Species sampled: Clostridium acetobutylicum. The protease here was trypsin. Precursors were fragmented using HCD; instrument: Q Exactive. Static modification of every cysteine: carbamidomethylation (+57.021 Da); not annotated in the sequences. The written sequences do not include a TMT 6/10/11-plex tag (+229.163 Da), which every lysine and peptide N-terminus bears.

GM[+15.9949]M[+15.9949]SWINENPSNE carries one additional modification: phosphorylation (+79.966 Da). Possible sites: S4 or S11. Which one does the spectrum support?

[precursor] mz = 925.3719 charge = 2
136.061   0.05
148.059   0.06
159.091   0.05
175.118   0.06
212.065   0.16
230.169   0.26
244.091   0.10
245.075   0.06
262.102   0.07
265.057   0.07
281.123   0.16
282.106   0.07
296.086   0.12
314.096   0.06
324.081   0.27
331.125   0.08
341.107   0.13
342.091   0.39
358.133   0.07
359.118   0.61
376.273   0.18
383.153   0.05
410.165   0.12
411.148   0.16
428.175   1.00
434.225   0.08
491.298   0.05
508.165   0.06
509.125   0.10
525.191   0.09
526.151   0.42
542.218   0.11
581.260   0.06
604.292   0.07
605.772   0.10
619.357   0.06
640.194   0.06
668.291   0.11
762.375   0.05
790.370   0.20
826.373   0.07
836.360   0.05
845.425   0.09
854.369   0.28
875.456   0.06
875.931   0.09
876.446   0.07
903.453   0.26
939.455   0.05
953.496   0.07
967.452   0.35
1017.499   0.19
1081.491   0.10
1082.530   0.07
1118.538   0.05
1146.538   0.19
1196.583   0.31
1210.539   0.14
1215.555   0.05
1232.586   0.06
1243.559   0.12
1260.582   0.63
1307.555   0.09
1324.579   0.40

So it is S11: GM[+15.9949]M[+15.9949]SWINENPS[+79.9663]NE. Judged by y4 at 526.151, b6 at 967.452 and b9 at 1324.579, the fit is to S11 and not to S4.

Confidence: 0.99
Peak labels: y1 (148.059) | y2 (262.102) | y4 (526.151) | y5 (640.194) | b2 (434.225) | b3 (581.260) | b4 (668.291) | b5 (854.369) | b6 (967.452) | b7 (1081.491) | b8 (1210.539) | b9 (1324.579) | y2-H2O (244.091) | y2-NH3 (245.075) | y3-H3PO4 (331.125) | y4-H3PO4 (428.175) | y4-NH3 (509.125) | y5-H3PO4 (542.218) | b4-CH4SO (604.292) | b5-CH4SO (790.370) | b5-H2O (836.360) | b6-CH4SO (903.453) | b7-CH4SO (1017.499) | b8-CH4SO (1146.538) | b9-CH4SO (1260.582) | b9-NH3 (1307.555) | a5 (826.373) | a6 (939.455) | int(NEN) (358.133) | imm(W) (159.091) | intact tag (230.169)